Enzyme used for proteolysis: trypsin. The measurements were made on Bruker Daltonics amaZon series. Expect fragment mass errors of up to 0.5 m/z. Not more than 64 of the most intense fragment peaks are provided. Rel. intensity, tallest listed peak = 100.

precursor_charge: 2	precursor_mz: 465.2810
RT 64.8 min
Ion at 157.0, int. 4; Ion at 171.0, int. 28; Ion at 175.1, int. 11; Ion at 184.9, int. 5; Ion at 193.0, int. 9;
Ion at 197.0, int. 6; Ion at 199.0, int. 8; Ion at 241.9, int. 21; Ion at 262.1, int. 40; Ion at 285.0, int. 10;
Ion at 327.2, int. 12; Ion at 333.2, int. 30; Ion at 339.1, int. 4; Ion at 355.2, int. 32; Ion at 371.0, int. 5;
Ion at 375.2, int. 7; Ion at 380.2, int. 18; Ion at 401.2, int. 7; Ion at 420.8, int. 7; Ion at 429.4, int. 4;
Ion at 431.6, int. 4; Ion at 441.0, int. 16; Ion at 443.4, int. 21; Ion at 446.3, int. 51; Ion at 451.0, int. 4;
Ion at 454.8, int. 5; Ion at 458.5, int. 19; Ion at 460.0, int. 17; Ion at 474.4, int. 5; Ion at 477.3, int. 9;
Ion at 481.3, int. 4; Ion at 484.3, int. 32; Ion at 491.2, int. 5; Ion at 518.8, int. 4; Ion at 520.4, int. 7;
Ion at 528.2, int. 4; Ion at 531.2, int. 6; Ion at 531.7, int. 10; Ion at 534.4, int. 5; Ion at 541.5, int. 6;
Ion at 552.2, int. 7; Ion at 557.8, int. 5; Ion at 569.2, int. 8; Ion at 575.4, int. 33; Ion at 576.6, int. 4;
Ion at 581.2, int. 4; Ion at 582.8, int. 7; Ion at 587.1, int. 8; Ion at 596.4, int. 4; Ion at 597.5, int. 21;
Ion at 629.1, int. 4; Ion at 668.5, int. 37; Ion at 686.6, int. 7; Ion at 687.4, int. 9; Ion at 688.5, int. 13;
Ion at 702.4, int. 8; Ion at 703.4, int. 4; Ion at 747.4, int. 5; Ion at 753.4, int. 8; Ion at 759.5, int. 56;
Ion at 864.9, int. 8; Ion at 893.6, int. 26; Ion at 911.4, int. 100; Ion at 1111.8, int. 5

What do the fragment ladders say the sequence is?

Precursor record: m/z 465.2810 | charge 2+ | neutral mass 928.547 Da.

y ladder, read from the C-terminal end, beginning with water plus a proton (19.018):
y1 175.1: +156.1 = R
y2 262.1: +87.0 = S
y3 333.2: +71.1 = A
y4 446.3: +113.1 = L/I
y5 575.4: +129.1 = E
y6 688.5: +113.1 = L/I
y7 759.5: +71.0 = A
The last y ion falls 170.1 short of MH+, which corresponds to a mass that would fit A + V, or G + L/I

b series, reading in from the N-terminus, initial value a proton (1.007):
b? 355.2: +354.2 = a gap, not read here
b? 484.3: +129.1 = E
b? 597.5: +113.2 = L/I
b? 668.5: +71.0 = A
How far from the last b ion to MH+ minus water? 243.0 = a mass that would fit D + K/Q, or E + N, or G + W, or R + S

Putting the steps together: [170.1 Da]ALELASR. This is not a full sequence. Read L as L or I.

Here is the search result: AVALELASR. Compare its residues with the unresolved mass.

- AV: calculated 170.106, observed 170.1
Its calculated mass is 928.534 Da, and the precursor gives 928.547.

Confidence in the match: 99%
Annotated peaks: 175.1 -> y1 | 262.1 -> y2 | 333.2 -> y3 | 355.2 -> b4 | 380.2 -> y7^2+ | 446.3 -> y4 | 484.3 -> b5 | 575.4 -> y5 | 597.5 -> b6 | 668.5 -> b7 | 688.5 -> y6 | 759.5 -> y7